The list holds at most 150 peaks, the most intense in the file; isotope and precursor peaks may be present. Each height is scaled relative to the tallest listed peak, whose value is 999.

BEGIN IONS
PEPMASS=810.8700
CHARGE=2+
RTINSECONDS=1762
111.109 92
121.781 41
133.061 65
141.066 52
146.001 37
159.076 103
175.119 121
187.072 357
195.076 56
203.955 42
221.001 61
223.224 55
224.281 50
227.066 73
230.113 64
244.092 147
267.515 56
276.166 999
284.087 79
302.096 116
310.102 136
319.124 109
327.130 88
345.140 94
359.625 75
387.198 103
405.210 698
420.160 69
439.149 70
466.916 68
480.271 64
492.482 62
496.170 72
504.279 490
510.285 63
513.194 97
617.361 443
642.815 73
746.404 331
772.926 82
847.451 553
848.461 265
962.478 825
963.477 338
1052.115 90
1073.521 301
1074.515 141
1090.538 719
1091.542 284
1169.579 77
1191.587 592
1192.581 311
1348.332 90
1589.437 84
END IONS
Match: [Carbamyl]-EEQTQDTELVETR, probability 99%
PTMs: carbamylation on the N-terminus | Intensity explained: 73% | Bonds covered: 11 of 12 | Organism: Homo sapiens | Observed mass: 1619.725 Da | Order not shown by the fragments: E1-E2
Fragment ions: y1 at 175.119, internal QT at 230.113, internal QD at 244.092, y2 at 276.166, b2-H2O at 284.087, b2 at 302.096, internal TQD-H2O at 327.130, internal TQD at 345.140, y3-H2O at 387.198, y3 at 405.210, y4 at 504.279, b4-H2O at 513.194, y5 at 617.361, y6 at 746.404, y7 at 847.451, y7 13C at 848.461, y8 at 962.478, y8 13C at 963.477, y9 at 1090.538, y9 13C at 1091.542, y10 at 1191.587, y10 13C at 1192.581

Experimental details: Taxonomy: Homo sapiens. Fragmented by HCD.